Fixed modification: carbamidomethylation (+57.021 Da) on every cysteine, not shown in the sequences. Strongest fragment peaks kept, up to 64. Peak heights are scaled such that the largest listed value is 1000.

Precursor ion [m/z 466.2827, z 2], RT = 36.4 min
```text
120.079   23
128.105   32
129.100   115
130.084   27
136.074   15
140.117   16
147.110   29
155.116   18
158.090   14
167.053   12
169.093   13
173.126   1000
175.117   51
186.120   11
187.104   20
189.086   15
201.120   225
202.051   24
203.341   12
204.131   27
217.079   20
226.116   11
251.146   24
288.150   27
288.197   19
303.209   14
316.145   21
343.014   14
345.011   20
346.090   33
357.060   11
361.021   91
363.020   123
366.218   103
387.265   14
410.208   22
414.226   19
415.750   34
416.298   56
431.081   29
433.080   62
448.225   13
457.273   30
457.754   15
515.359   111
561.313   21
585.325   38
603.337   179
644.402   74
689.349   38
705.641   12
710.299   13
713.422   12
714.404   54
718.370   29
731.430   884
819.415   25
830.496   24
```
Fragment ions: 147.110 y1; 303.209 y2; 515.359 y4; 644.402 y5; 731.430 y6; 366.218 y6++; 830.496 y7; 415.750 y7++; 201.120 b2; 288.150 b3; 129.100 y1-H2O; 130.084 y1-NH3; 713.422 y6-H2O; 714.404 y6-NH3; 173.126 a2; 457.273 precursor-H2O++; 169.093 internal VS-H2O; 187.104 internal VS; 189.086 internal SE-CO; 217.079 internal SE; 316.145 internal VSE
Best hit: TVSEVLRK [near certain, 99%]
Explained intensity: 71%
Bonds covered: 6 of 7

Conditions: Experimental condition: organism: Nicotiana benthamiana. Digestion: trypsin. Spectra from Orbitrap Exploris 480, fragmentation method HCD.